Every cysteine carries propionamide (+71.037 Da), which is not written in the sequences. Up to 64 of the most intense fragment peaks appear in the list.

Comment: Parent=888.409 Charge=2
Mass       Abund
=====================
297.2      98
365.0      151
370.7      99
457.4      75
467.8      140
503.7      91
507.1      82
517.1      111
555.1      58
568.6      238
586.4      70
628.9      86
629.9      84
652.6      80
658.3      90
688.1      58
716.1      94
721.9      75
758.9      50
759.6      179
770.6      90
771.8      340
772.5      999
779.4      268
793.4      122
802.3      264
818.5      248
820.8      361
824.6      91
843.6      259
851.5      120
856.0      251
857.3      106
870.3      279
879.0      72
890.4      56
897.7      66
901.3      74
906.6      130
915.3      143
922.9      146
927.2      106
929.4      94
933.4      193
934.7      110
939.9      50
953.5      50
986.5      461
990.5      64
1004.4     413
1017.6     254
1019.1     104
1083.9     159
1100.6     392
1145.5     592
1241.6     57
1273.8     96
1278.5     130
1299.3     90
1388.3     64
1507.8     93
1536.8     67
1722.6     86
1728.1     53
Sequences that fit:
1. DGSGWQQCAPGTEGAIK (99%)
Modified residues: only the fixed ones; Monoisotopic mass: 1774.7944 Da; Bond coverage: 6 of 16; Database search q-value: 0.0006; Protein: Cadherin domain-containing protein (Defa_25010, A0ABQ0EBK4); Location: 2454-2470; Organism: Desulfovibrio falkowii; Stretches of unproven order: D1-S3, G4-W5, P10-K17
Matched peaks:
- y8, 772.5
- y11, 1145.5
- b9-H2O, 986.5
- b9, 1004.4
- y9, 843.6
- y10, 1017.6
- b8, 933.4
- b7, 759.6
- y12, 1273.8
- b12-H2O, 1241.6
- y14^2, 758.9

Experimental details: The sample was obtained from Desulfovibrio falkowii. Conditions of this sample: strain: G11 (DSM 7057); material: cells; medium: heterotrophic (acetate/H2/CO2/sulphate); time: late exponential phase. Digestion was done with trypsin. MS instrument: LTQ Orbitrap | fragmentation: CID. Expect fragment mass errors of up to 0.5 m/z.